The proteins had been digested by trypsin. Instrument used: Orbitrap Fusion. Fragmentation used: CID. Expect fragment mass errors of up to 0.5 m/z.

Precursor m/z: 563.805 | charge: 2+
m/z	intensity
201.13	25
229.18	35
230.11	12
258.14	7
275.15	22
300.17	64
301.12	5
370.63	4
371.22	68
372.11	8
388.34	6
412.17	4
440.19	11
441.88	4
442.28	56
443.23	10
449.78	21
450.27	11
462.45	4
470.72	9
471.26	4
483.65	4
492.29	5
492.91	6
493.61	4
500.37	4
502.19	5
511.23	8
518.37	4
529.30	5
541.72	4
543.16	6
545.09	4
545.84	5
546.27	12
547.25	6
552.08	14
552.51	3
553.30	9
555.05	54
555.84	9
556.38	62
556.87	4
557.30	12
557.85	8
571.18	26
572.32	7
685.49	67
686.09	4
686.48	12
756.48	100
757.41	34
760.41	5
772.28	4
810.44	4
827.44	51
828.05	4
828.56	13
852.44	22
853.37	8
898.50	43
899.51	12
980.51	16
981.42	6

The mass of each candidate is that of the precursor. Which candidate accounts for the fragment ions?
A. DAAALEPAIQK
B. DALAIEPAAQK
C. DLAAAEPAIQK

C fits best. The number of matched b and y ions is 10 for A, 9 for B and 15 for C.

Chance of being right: 0.99
Interpreted peaks:
* 201.13 = a2
* 229.18 = b2
* 258.14 = y2-NH3
* 275.15 = y2
* 300.17 = b3
* 371.22 = b4
* 372.11 = b4 isotope
* 388.34 = y3
* 442.28 = b5
* 443.23 = b5 isotope
* 449.78 = y9++
* 555.05 = precursor-H2O++
* 556.38 = y5
* 571.18 = b6
* 572.32 = b6 isotope
* 685.49 = y6
* 756.48 = y7
* 757.41 = y7 isotope
* 810.44 = y8-NH3
* 827.44 = y8
* 852.44 = b9
* 853.37 = b9 isotope
* 898.50 = y9
* 899.51 = y9 isotope
* 980.51 = b10
* 981.42 = b10 isotope